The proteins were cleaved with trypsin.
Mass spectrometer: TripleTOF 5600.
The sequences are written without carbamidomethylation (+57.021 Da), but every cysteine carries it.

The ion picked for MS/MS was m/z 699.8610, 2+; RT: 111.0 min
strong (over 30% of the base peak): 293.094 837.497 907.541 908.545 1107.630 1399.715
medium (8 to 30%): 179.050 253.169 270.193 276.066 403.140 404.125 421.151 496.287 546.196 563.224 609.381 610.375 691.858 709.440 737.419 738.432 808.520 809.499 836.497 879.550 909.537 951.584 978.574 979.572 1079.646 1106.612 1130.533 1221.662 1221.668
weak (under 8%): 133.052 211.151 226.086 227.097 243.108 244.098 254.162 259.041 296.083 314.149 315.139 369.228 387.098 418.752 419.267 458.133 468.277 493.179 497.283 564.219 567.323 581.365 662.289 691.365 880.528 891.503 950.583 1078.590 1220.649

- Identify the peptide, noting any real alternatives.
  LRPEIQVAAQNC
Match probability: 99%

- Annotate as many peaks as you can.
  179.05 = y1; 253.17 = b2-17; 270.19 = b2; 276.07 = y2-17; 293.09 = y2; 403.14 = y3-18; 404.13 = y3-17; 418.75 = b7^2; 421.15 = y3; 496.29 = b4; 546.20 = y5-17; 563.22 = y5; 609.38 = b5; 662.29 = y6; 709.44 = a6; 737.42 = b6; 836.50 = b7; 907.54 = b8; 950.58 = a9; 978.57 = b9; 1106.61 = b10

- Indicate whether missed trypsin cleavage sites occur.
  None present.

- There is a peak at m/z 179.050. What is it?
  The ion observed at m/z 179.050 is y1. It represents the last residue (C), charge 1+.

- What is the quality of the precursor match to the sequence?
  -0.8 ppm, based on a calculated m/z of 699.8615.

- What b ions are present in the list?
  b2, b4, b5, b6, b7, b8, b9 and b10.